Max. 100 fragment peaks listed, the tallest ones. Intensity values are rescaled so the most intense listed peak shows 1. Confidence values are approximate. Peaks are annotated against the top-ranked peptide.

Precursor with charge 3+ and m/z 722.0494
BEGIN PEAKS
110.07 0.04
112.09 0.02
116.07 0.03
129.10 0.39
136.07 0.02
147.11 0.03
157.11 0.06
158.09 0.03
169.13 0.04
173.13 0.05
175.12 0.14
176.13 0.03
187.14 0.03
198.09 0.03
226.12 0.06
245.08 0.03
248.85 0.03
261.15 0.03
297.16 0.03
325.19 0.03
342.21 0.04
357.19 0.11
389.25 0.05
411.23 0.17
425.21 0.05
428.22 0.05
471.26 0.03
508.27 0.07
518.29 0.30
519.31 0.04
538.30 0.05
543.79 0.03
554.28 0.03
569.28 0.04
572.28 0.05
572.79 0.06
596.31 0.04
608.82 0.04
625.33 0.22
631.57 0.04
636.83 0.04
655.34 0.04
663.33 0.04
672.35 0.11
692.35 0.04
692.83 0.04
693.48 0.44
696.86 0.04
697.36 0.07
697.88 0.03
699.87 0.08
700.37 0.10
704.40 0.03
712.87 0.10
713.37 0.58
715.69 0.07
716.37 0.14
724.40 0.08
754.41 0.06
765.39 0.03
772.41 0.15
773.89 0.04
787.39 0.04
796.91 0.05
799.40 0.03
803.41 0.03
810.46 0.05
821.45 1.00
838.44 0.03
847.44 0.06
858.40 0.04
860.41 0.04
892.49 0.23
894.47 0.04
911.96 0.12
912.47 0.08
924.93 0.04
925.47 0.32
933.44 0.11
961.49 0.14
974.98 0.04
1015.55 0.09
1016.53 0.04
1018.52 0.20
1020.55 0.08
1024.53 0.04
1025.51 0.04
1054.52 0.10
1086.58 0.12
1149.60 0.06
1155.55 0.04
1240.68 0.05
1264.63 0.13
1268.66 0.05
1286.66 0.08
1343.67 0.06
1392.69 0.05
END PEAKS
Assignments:
175.12: y1
425.21: y3
538.30: y4
625.33: y5
724.40: y6
821.45: y7
411.23: y7^2
892.49: y8
1020.55: y9
1149.60: y10
1264.63: y11
1392.69: y12
696.86: y12^2
796.91: y14^2
847.44: y15^2
911.96: y16^2
961.49: y17^2
1018.52: y18^2
342.21: b3
471.26: b4
772.41: b7
1015.55: b9
508.27: b9^2
572.79: b10^2
636.83: b11^2
1343.67: b12
672.35: b12^2
157.11: y1-H2O
158.09: y1-NH3
838.44: y15-H2O^2
226.12: b2-NH3
325.19: b3-NH3
554.28: b5-H2O
655.34: b6-H2O
754.41: b7-H2O
663.33: b12-H2O^2
716.37: parent-NH3^3
245.08: int DE
297.16: int QAP
112.09: imm(R-NH3)
136.07: imm(Y)
Putative peptide: KNVETTVKDEQAPVSIYSR
How sure: very high
Modified residues: none
Precursor error: +4.3 ppm
Matched intensity: 47%
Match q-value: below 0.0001
Species: Akkermansia muciniphila
Precursor neutral mass: 2163.126 Da
Residues the ladder does not order: T6-V7, Y17-S18
Looks chimeric with: RAEAPATLDETLR, 2+, precursor 721.88. Ions: b3 357.19, y3 389.25, y4 518.29, b6 596.31, b7 697.36, b9 925.47, b10 1054.52, y10 1086.58, b12 1268.66, y12 1286.66

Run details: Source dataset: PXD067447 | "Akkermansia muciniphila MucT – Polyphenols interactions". The sample was prepared from Akkermansia muciniphila ATCC BAA-835. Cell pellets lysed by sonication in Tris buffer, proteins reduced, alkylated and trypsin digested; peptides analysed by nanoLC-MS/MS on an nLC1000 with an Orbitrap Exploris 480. Digestion: trypsin. Measured on Orbitrap Exploris 480 (HCD).